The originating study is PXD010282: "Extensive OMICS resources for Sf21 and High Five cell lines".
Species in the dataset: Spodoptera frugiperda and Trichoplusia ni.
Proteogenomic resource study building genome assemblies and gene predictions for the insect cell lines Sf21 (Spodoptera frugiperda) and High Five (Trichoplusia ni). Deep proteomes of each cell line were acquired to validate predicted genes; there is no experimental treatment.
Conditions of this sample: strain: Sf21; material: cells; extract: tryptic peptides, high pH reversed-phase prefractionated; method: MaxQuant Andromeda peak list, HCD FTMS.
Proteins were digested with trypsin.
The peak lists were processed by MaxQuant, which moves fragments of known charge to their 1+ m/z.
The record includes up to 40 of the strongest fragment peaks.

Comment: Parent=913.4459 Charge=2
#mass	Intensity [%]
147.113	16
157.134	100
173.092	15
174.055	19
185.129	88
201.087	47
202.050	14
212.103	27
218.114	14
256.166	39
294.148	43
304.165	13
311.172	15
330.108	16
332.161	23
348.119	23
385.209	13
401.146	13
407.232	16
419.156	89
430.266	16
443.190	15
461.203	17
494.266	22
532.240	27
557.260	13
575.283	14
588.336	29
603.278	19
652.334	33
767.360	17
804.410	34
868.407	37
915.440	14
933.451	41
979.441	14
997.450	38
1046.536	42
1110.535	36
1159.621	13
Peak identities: 147.113 y(1) +K | 332.161 y(3)-NH3 | 933.451 b(9)-H2O
What it could be:
1. SDPNVLNNPYYSLMAK - about even, 60%
2. anything else - about even, 40%